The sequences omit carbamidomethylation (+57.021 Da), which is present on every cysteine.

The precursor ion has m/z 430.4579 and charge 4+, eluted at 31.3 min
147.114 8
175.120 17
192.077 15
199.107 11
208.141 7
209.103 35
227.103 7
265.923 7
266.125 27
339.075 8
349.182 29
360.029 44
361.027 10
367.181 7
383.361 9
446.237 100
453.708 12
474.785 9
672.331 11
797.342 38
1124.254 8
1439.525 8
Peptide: AHHGEAGHHLPEPSSR (prob. 0.90)
Monoisotopic mass: 1717.8033 Da | Matched intensity: 65% | Backbone bonds with an ion: 6 of 15 | Measured neutral mass: 1717.802 Da
Ion assignments: y1 175.120 | y3 349.182 | y4 446.237 | y6 672.331 | b2 209.103 | b8 797.342 | int. PE-CO 199.107 | int. PE 227.103 | int. AGH 266.125

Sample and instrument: Taxonomy: Homo sapiens. Recorded for this sample: material: primary meningeal cells; extract: tryptic digest, total proteome. The digest was prepared with trypsin. The instrument used was Q Exactive HF.